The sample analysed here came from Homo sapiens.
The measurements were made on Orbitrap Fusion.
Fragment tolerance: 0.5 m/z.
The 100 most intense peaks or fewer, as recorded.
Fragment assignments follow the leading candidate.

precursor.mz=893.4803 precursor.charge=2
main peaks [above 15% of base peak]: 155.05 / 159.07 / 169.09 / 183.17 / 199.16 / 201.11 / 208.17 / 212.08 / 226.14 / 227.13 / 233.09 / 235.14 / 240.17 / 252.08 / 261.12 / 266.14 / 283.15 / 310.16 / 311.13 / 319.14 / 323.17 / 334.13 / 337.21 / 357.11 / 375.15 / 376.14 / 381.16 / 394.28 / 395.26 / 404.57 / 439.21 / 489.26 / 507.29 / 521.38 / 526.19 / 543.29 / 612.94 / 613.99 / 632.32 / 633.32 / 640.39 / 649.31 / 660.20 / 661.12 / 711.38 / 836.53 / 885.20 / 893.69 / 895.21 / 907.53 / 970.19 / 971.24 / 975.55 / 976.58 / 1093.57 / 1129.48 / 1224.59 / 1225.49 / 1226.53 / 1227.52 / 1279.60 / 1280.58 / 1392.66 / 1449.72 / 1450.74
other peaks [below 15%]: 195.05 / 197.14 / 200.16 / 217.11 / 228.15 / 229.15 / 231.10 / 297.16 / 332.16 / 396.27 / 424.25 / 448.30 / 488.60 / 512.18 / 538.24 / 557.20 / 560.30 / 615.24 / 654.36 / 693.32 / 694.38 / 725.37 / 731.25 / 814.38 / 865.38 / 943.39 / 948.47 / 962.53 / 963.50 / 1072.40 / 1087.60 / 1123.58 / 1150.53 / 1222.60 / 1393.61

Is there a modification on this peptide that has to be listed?
Yep: a heavy SILAC label on K1 and a heavy SILAC label on K16.

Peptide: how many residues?
It contains 16 residues.

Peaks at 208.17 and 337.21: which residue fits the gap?
Spacing 129.04 -> glutamate (E), residue mass 129.04.

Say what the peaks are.
ion	m/z
y1 +K(+8.01)	155.05
y2 +A	226.14
y3 +A	297.16
y4 +P	394.28
y5 +L	507.29
y8 +SLE	836.53
y9 +A	907.53
y10 +W	1093.57
y13 +PMQ	1449.72
y13^2	725.37
b2 +K(+8.01)A	208.17
b3 +E	337.21
b6 +PMQ	693.32
b10	1150.53
b11 +E	1279.60
b12 +L	1392.66
y5-H2O	489.26
b3-H2O	319.14
immonium W	159.07
y4+i	395.26
b11+i	1280.58
b12+i	1393.61
y13+i	1450.74

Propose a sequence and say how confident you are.
K(+8.01)AEPMQWASLELPAAK(+8.01) (99%)

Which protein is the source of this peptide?
Cysteine and histidine-rich domain-containing protein 1 (CHORDC1, Q9UHD1), residues 306 to 321.

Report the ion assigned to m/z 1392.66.
The ion observed at m/z 1392.66 is b12. It represents the first 12 residues (KAEPMQWASLEL), charge 1+.

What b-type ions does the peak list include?
b2, b3, b6, b10, b11 and b12.